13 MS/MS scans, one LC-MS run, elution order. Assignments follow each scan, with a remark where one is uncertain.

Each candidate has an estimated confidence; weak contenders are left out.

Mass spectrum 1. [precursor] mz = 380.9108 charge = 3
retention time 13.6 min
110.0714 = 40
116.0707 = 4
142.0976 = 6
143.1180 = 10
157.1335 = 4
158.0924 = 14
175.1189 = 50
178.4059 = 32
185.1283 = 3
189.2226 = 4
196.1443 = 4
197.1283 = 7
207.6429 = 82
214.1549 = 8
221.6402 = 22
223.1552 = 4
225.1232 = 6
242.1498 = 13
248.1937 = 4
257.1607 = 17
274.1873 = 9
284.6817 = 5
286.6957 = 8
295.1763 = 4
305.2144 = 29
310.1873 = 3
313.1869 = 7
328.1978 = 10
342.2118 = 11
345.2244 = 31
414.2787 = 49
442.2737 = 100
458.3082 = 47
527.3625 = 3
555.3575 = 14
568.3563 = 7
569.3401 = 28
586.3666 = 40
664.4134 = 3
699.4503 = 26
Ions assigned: y1+ +R = 175.1189; y2+ +V = 274.1873; y3+ +A = 345.2244; y4+ +L = 458.3082; y5+ +Q = 586.3666; y6+ +L = 699.4503; b1+ +(tmtpro)-H = 442.2737; b1++ = 221.6402; b2+ +L = 555.3575; b3++ +Q = 342.2118; y1-NH3+ = 158.0924; y2-NH3+ = 257.1607; y3-NH3+ = 328.1978; y5-NH3+ = 569.3401; a1+ = 414.2787; a2+ = 527.3625; int. LA-CO = 157.1335; int. LA = 185.1283; int. LQ-CO = 214.1549; int. LQ = 242.1498; int. QLA = 313.1869; imm(H) = 110.0714; intact tag = 305.2144
Top candidate: (tmtpro)-HLQLAVR (confident)
Precursor mass error: +0.5 ppm
Order not shown by the fragments: none

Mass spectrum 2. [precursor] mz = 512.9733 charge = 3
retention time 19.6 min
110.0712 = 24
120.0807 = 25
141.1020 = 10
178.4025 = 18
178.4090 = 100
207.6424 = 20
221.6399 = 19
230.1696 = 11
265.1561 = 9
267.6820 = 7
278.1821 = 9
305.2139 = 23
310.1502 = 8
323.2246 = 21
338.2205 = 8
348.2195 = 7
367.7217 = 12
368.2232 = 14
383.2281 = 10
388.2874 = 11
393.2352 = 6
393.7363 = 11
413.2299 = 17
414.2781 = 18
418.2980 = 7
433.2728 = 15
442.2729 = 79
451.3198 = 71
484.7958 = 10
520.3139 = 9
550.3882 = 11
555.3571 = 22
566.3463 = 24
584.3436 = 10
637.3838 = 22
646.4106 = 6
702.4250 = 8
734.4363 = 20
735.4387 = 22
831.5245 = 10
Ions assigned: y1+ +K(tmtpro) = 451.3198; y2+ +D = 566.3463; y3+ +A = 637.3838; y4+ +P = 734.4363; y4++ = 367.7217; b1+ +(tmtpro)-H = 442.2729; b1++ = 221.6399; b2+ +L = 555.3571; b2++ = 278.1821; b3+ +F = 702.4250; b4-H2O++ = 393.2352; a1+ = 414.2781; imm(H) = 110.0712; imm(F) = 120.0807; intact tag = 305.2139
Top candidate: (tmtpro)-HLFTPADK(tmtpro) (confident)
Precursor mass error: +1.5 ppm
Order not shown by the fragments: none

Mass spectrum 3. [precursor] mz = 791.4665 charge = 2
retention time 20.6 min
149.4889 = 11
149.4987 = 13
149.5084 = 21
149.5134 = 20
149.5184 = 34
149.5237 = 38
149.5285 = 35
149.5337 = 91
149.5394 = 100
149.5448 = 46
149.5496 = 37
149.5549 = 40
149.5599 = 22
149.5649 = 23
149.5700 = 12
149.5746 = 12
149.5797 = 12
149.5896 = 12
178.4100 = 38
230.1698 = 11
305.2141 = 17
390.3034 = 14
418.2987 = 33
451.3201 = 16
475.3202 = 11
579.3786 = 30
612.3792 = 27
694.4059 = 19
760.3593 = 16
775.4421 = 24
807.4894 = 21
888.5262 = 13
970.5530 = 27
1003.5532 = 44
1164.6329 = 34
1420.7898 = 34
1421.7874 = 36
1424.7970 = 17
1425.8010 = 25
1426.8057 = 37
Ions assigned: y1+ +K(tmtpro) = 451.3201; y2+ +Q = 579.3786; y3+ +D = 694.4059; y4+ +I = 807.4894; y5+ +Y = 970.5530; b2+ +(tmtpro)-GL = 475.3202; b3+ +H = 612.3792; b4+ +Y = 775.4421; b5+ +I = 888.5262; b6+ +D = 1003.5532; intact tag = 305.2141
Top candidate: (tmtpro)-GLHYIDQK(tmtpro) (possible); or (tmtpro)-GLHYDIQK(tmtpro) (unlikely)

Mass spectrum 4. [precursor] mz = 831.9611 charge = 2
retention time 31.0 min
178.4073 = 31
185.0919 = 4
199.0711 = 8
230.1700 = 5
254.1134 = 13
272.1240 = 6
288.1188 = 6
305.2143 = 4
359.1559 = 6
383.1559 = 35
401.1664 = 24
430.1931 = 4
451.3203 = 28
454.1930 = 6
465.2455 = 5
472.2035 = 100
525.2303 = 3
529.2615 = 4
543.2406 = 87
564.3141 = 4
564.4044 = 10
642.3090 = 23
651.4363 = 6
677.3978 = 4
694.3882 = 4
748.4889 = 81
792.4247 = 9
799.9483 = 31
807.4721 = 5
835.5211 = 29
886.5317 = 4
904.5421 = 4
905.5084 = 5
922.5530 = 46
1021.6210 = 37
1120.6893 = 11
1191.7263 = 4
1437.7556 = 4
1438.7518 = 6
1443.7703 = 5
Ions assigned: y1+ +K(tmtpro) = 451.3203; y2+ +L = 564.4044; y3+ +S = 651.4363; y4+ +P = 748.4889; y5+ +S = 835.5211; y6+ +S = 922.5530; y7+ +V = 1021.6210; y8+ +V = 1120.6893; y9+ +A = 1191.7263; b2+ +(ac)-AA = 185.0919; b3+ +S = 272.1240; b4+ +E = 401.1664; b5+ +A = 472.2035; b6+ +A = 543.2406; b7+ +V = 642.3090; y6-H2O+ = 904.5421; b3-H2O+ = 254.1134; b4-H2O+ = 383.1559; b5-H2O+ = 454.1930; b6-H2O+ = 525.2303; int. ASE = 288.1188; int. ASEA = 359.1559; intact tag = 305.2143
Top candidate: (ac)-AASEAAVVSSPSLK(tmtpro) (probable)
Precursor mass error: -5.1 ppm
Order not shown by the fragments: A1-A2

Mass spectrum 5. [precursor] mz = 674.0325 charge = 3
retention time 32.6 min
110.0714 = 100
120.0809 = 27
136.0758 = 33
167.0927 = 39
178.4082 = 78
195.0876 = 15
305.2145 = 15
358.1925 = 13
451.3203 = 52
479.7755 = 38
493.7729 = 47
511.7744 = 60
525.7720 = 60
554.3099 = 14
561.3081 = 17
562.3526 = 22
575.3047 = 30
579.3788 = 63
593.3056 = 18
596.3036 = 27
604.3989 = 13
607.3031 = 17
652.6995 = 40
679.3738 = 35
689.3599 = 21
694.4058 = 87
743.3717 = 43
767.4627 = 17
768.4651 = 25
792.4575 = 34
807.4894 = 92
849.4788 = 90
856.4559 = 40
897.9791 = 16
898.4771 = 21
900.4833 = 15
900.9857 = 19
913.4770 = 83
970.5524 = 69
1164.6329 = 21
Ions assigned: y1+ +K(tmtpro) = 451.3203; y2+ +Q = 579.3788; y3+ +D = 694.4058; y4+ +L = 807.4894; y5+ +Y = 970.5524; y6++ +H = 554.3099; y7+ +G = 1164.6329; b3+ +(tmtpro)-SM(ox)G = 596.3036; b4+ +F = 743.3717; b5+ +I = 856.4559; b6+ +G = 913.4770; b7++ +H = 525.7720; b8++ +Y = 607.3031; y2-NH3+ = 562.3526; b4-CH4SO+ = 679.3738; b5-CH4SO+ = 792.4575; b6-CH4SO+ = 849.4788; precursor-CH4SO+++ = 652.6995; int. GH-CO = 167.0927; int. GH = 195.0876; imm(H) = 110.0714; imm(F) = 120.0809; imm(Y) = 136.0758; intact tag = 305.2145
Top candidate: (tmtpro)-SM(ox)GFIGHYLDQK(tmtpro) (confident)
Precursor mass error: +0.6 ppm
Order not shown by the fragments: S1-G3

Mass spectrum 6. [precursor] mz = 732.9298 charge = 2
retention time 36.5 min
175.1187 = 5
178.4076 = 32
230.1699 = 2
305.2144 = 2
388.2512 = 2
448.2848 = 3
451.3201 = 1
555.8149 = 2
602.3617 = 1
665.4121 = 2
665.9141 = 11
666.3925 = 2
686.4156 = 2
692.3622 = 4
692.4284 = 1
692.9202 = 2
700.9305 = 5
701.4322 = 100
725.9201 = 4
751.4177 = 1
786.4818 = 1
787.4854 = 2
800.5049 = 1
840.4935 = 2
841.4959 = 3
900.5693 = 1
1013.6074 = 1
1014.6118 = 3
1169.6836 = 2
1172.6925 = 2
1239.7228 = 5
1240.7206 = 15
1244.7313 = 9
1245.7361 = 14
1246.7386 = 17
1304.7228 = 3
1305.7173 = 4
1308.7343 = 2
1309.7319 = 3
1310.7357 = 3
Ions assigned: y1+ +R = 175.1187; y6+ = 602.3617; y8+ +AI = 786.4818; y10+ +NL = 1013.6074; b4-CH4SO+ = 686.4156; precursor-CH4SO++ = 700.9305; intact tag = 305.2144
Top candidate: (tmtpro)-M(ox)NLAIALTAAR (probable)
Precursor mass error: -0.3 ppm
Order not shown by the fragments: N2-L3, A4-I5, A6-A10

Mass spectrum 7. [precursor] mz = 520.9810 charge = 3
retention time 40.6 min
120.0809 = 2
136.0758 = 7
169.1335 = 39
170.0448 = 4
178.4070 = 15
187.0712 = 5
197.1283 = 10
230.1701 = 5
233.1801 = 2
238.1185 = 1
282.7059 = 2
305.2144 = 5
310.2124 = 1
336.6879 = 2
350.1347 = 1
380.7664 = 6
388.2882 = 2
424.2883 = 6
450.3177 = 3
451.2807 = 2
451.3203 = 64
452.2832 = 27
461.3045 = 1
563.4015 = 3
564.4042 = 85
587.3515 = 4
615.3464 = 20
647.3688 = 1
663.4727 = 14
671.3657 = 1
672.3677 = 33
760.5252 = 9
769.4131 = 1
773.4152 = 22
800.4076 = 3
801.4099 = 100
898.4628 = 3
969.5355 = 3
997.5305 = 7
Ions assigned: y1+ +K(tmtpro) = 451.3203; y2+ +I = 564.4042; y2++ = 282.7059; y3+ +V = 663.4727; y4+ +P = 760.5252; y4++ = 380.7664; b1+ +(tmtpro)-F = 452.2832; b2+ +Y = 615.3464; b3+ +G = 672.3677; b4+ +E = 801.4099; b5+ +P = 898.4628; b6+ +V = 997.5305; a1+ = 424.2883; a2+ = 587.3515; a4+ = 773.4152; a6+ = 969.5355; int. PV-CO = 169.1335; int. GE = 187.0712; int. PV = 197.1283; int. PVI = 310.2124; int. YGE = 350.1347; imm(F) = 120.0809; imm(Y) = 136.0758; intact tag = 305.2144
Top candidate: (tmtpro)-FYGEPVIK(tmtpro) (confident)
Precursor mass error: +0.2 ppm
Order not shown by the fragments: none

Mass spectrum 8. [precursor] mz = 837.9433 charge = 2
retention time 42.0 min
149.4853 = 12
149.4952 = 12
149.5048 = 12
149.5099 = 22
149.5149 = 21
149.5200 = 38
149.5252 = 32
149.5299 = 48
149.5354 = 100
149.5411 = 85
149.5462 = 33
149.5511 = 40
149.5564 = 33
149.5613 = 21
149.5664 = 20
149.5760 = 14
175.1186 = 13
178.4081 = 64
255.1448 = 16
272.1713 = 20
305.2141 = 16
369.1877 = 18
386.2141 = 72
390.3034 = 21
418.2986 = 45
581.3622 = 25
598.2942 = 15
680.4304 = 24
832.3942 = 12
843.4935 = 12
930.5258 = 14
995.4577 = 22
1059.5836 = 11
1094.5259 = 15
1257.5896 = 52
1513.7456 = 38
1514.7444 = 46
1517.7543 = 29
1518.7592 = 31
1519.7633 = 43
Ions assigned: y1+ +R = 175.1186; y2+ +P = 272.1713; y3+ +N = 386.2141; y5+ +PD = 598.2942; y7+ +SF = 832.3942; y8+ +Y = 995.4577; y9+ +V = 1094.5259; y10+ +Y = 1257.5896; b1+ +(tmtpro)-I = 418.2986; b2+ +Y = 581.3622; b3+ +V = 680.4304; b4+ +Y = 843.4935; b5+ +S = 930.5258; y2-NH3+ = 255.1448; y3-NH3+ = 369.1877; b6-H2O+ = 1059.5836; a1+ = 390.3034; intact tag = 305.2141
Top candidate: (tmtpro)-IYVYSFPDNPR (confident)
Precursor mass error: -1.0 ppm
Order not shown by the fragments: P7-D8

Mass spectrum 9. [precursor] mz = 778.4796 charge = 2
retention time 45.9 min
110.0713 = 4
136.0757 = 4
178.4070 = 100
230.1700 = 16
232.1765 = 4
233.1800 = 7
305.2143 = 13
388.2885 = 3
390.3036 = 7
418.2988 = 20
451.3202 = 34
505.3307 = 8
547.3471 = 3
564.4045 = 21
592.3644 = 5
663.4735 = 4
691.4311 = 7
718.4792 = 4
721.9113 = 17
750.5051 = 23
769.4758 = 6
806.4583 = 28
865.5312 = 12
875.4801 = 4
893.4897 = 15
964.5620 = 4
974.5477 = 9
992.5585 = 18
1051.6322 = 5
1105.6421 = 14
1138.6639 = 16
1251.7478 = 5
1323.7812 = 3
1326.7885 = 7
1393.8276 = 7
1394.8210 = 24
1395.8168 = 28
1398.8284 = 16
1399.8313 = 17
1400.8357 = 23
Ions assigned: y1+ +K(tmtpro) = 451.3202; y2+ +L = 564.4045; y3+ +V = 663.4735; y4+ +S = 750.5051; y5+ +D = 865.5312; y7+ +SV = 1051.6322; y8+ +S = 1138.6639; b1+ +(tmtpro)-L = 418.2988; b2+ +S = 505.3307; b3+ +S = 592.3644; b4+ +V = 691.4311; b5+ +D = 806.4583; b6+ +S = 893.4897; b7+ +V = 992.5585; b8+ +L = 1105.6421; b6-H2O+ = 875.4801; b7-H2O+ = 974.5477; a1+ = 390.3036; a7+ = 964.5620; precursor-H2O++ = 769.4758; intact tag = 305.2143
Top candidate: (tmtpro)-LSSVDSVLK(tmtpro) (confident)
Precursor mass error: -2.0 ppm
Order not shown by the fragments: none

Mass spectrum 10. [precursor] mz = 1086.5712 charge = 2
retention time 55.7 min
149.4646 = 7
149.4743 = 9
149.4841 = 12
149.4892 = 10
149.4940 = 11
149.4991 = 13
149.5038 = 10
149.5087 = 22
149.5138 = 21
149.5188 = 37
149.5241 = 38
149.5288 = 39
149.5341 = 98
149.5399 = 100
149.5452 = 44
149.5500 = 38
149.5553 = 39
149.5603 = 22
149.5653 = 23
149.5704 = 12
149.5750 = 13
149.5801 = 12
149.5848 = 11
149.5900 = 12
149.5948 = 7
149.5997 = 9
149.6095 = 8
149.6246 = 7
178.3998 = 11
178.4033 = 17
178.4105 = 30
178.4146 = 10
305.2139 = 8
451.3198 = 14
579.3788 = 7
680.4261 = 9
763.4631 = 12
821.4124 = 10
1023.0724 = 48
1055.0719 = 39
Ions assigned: y1+ +K(tmtpro) = 451.3198; y2+ +Q = 579.3788; y3+ +T = 680.4261; y4-CH4SO+ = 763.4631; b5-CH4SO+ = 821.4124; intact tag = 305.2139
Top candidate: (tmtpro)-M(ox)NFGDFLTVM(ox)TQK(tmtpro) (probable)
Precursor mass error: +1.2 ppm
Order not shown by the fragments: M1-M10

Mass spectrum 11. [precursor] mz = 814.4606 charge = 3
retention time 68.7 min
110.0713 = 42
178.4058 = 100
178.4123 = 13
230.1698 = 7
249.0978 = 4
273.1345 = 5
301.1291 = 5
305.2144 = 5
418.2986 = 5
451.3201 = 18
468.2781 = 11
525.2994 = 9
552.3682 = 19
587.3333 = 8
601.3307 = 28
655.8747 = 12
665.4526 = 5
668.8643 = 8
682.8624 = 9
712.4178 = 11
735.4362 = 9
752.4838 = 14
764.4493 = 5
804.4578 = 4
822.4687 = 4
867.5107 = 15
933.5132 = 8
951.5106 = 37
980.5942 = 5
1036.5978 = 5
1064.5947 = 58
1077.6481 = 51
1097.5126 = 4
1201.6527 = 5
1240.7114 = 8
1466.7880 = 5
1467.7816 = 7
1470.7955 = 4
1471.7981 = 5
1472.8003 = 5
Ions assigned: y1+ +K(tmtpro) = 451.3201; y2+ +T = 552.3682; y3+ +L = 665.4526; y4+ +S = 752.4838; y5+ +D = 867.5107; y6+ +I = 980.5942; y7+ +P = 1077.6481; y8+ +Y = 1240.7114; b1+ +(tmtpro)-Y = 468.2781; b2+ +G = 525.2994; b4+ +PL = 735.4362; b5+ +S = 822.4687; b6+ +E = 951.5106; b7+ +L = 1064.5947; b8+ +H = 1201.6527; b8++ = 601.3307; b9++ +Y = 682.8624; b5-H2O+ = 804.4578; a7+ = 1036.5978; int. HY-CO = 273.1345; int. HY = 301.1291; imm(H) = 110.0713; intact tag = 305.2144
Top candidate: (tmtpro)-YGPLSELHYPIDSLTK(tmtpro) (confident)
Precursor mass error: +4.1 ppm
Order not shown by the fragments: P3-L4

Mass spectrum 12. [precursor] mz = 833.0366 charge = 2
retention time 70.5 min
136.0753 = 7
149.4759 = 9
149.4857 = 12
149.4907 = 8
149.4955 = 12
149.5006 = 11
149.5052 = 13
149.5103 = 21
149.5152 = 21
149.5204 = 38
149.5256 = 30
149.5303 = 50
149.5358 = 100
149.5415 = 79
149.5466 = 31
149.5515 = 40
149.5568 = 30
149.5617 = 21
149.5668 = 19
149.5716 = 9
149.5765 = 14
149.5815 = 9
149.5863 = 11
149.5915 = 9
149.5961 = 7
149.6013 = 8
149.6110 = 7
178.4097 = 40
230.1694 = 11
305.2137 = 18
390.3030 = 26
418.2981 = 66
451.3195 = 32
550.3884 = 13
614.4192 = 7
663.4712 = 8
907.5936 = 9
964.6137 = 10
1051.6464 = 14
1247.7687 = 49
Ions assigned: y1+ +K(tmtpro) = 451.3195; y2+ +V = 550.3884; y3+ +L = 663.4712; y5+ +PF = 907.5936; y6+ +G = 964.6137; y7+ +S = 1051.6464; y9+ +PV = 1247.7687; b1+ +(tmtpro)-I = 418.2981; b3+ +PV = 614.4192; a1+ = 390.3030; intact tag = 305.2137
Top candidate: (tmtpro)-IPVSGPFLVK(tmtpro) (confident)
Precursor mass error: +3.9 ppm
Order not shown by the fragments: P2-V3, P6-F7

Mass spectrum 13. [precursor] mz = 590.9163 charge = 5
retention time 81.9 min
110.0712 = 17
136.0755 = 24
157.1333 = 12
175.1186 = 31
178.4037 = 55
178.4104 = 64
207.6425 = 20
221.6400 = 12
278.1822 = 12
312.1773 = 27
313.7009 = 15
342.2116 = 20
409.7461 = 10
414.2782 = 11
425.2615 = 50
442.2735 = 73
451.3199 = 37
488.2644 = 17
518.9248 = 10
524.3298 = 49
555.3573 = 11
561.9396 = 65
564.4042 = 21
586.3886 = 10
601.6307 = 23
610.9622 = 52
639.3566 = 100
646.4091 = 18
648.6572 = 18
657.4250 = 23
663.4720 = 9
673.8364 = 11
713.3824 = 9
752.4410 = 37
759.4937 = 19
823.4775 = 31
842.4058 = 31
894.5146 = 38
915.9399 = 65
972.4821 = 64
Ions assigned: y1+ +R = 175.1186; y2+ +H = 312.1773; y3+ +L = 425.2615; y4+ +V = 524.3298; y5+ +D = 639.3566; y6+ +L = 752.4410; y7+ +A = 823.4775; y8+ +A = 894.5146; b1+ +(tmtpro)-H = 442.2735; b1++ = 221.6400; b2+ +L = 555.3573; b2++ = 278.1822; b3++ +A = 313.7009; b4++ +G = 342.2116; b6++ +YE = 488.2644; b9++ +QQD = 673.8364; b11+++ +AH = 518.9248; b12++ +E = 842.4058; b12+++ = 561.9396; b13++ +F = 915.9399; b13+++ = 610.9622; b14++ +L = 972.4821; b14+++ = 648.6572; a1+ = 414.2782; imm(H) = 110.0712; imm(Y) = 136.0755
Top candidate: (tmtpro)-HLAGYEQQDAHEFLIAALDVLHR (confident)
Precursor mass error: +1.0 ppm
Order not shown by the fragments: Y5-E6, Q7-D9, A10-H11

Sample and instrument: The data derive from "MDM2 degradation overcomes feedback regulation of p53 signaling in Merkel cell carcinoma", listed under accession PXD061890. Organism: Homo sapiens. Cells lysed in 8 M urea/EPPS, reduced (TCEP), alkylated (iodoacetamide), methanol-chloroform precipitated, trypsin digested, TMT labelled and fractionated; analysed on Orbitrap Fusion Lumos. The digesting enzyme was trypsin. Tandem mass spectra were obtained on Orbitrap Fusion Lumos by means of HCD fragmentation.